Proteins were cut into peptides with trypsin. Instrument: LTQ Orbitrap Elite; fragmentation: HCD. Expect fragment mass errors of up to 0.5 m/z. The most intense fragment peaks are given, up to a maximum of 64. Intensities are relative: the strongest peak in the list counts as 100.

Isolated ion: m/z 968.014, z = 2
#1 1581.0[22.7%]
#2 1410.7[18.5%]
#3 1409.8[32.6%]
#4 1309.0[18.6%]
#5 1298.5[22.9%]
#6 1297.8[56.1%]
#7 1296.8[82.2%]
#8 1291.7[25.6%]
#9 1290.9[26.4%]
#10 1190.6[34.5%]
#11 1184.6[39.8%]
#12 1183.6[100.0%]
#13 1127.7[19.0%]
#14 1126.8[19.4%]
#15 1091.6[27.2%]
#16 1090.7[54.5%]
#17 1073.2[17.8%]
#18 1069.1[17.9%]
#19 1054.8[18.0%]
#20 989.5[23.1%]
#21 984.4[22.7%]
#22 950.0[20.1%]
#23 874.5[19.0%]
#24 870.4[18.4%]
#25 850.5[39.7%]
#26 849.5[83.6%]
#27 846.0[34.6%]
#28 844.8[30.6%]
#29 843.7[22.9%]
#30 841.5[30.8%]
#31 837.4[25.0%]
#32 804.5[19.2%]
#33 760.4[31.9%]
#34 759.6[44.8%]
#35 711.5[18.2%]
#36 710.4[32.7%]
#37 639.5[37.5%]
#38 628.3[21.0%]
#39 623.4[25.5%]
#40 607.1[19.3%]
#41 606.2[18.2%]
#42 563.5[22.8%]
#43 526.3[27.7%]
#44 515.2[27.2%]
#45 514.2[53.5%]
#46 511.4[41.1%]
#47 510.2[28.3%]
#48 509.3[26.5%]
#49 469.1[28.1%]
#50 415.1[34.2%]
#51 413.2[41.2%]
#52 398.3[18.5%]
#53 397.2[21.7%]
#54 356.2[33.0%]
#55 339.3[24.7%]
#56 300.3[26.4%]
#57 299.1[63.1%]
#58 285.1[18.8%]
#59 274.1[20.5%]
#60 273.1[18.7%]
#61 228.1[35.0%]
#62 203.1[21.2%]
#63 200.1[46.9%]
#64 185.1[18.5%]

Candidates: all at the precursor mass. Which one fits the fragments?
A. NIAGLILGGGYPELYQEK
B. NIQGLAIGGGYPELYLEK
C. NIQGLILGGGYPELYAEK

C, peptide NIQGLILGGGYPELYAEK.

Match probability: 99%
Fragment matches: 1183.6 -> y11, 849.5 -> y7, 1296.8 -> y12, 1297.8 -> y12 iso1, 200.1 -> a2, 413.2 -> b4, 1184.6 -> y11 iso1, 850.5 -> y7 iso1, 639.5 -> b6, 228.1 -> b2, 356.2 -> b3, 1409.8 -> y13, 510.2 -> y4, 526.3 -> b5, 509.3 -> b5-NH3, 623.4 -> y5, 339.3 -> b3-NH3, 1126.8 -> y10, 1410.7 -> y13 iso1, 606.2 -> y5-NH3